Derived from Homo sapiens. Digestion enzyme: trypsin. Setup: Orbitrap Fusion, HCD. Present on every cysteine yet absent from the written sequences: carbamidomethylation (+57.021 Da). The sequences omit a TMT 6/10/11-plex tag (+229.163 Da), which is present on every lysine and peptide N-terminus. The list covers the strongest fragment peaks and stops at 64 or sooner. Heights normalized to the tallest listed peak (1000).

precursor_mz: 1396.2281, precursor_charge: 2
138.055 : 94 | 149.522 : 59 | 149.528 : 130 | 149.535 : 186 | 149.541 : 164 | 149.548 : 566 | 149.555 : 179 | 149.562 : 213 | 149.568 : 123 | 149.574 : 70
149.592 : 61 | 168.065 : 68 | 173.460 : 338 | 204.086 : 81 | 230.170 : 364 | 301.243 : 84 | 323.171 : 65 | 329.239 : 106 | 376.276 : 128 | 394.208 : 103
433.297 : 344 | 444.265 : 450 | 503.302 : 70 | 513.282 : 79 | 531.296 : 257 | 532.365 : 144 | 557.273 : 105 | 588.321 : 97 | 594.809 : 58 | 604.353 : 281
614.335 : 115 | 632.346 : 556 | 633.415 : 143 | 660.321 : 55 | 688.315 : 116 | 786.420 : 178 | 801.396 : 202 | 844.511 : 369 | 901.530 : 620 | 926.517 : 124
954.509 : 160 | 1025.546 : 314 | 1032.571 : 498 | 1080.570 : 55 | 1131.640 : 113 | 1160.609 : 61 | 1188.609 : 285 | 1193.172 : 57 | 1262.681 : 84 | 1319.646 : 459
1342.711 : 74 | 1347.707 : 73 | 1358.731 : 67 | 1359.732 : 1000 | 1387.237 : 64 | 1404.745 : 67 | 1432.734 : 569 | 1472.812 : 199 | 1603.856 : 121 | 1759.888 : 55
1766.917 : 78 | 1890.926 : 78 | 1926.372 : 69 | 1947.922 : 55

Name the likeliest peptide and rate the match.
VDSTPGPAAYMLPMVMGPNTVGK - 99%

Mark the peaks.
230.170 is tag ion | 301.243 is a1 | 323.171 is internal PGPA | 329.239 is b1 | 376.276 is y1 | 394.208 is internal PGPAA | 433.297 is y2 | 444.265 is b2 | 503.302 is a3 | 513.282 is b3-H2O | 531.296 is b3 | 532.365 is y3 | 557.273 is internal PGPAAY | 604.353 is a4 | 614.335 is b4-H2O | 632.346 is b4 | 633.415 is y4 | 786.420 is b6 | 844.511 is y6 | 901.530 is y7 | 926.517 is a8 | 954.509 is b8 | 1025.546 is b9 | 1032.571 is y8 | 1080.570 is y19²⁺ | 1131.640 is y9 | 1160.609 is a10 | 1188.609 is b10 | 1262.681 is y10 | 1319.646 is b11 | 1342.711 is y11-NH3 | 1359.732 is y11 | 1387.237 is precursor-H2O²⁺ | 1404.745 is a12 | 1432.734 is b12 | 1472.812 is y12 | 1603.856 is y13 | 1759.888 is b15 | 1766.917 is y14 | 1890.926 is b16

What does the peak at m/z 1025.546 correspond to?
m/z 1025.546 corresponds to b9, i.e. the first 9 residues (VDSTPGPAA), charge 1+.

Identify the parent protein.
Ciliary microtubule associated protein 1A (CIMAP1A, Q96PU9), residues 133 to 155.

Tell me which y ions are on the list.
y1, y2, y3, y4, y6, y7, y8, y9, y10, y11, y12, y13, y14 and y19.